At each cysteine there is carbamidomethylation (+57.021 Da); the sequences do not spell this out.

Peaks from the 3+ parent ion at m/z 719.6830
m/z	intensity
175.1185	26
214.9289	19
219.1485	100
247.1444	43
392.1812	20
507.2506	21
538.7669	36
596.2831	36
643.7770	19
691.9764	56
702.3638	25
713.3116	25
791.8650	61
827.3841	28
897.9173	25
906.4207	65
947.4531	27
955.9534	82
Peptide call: FVVGTAYLDDETEESIRGR
Conf.: 0.90
PTMs: none
Matched intensity: 77%
Cleavages seen: 7 of 18
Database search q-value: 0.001
Source protein: DNA damage-binding protein 1 (ASPBRDRAFT_122411, A0A1L9UP73)
Taxon: Aspergillus brasiliensis
Order not fixed by the main ion series: F1-V2, G4-T5, Y7-D9, E11-G18
Matched peaks: [(175.1185, "y1"), (538.7669, "y9^2"), (596.2831, "y10^2"), (791.8650, "y13^2"), (827.3841, "y14^2"), (906.4207, "y16^2"), (955.9534, "y17^2"), (247.1444, "b2"), (897.9173, "y16-17^2"), (947.4531, "y17-17^2"), (219.1485, "a2"), (392.1812, "YLD internal")]

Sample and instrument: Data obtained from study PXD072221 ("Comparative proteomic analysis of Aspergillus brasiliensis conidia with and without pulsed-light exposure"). Source species: Aspergillus brasiliensis CBS 101740. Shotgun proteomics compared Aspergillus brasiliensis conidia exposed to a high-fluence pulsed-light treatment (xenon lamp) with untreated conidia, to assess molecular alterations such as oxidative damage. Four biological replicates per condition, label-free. Conditions of this sample: strain: CBS 101740; material: conidia; treatment: untreated control; dose: 0 J/cm2. Peptides were generated by digestion with trypsin. Note that the instrument was Q Exactive HF.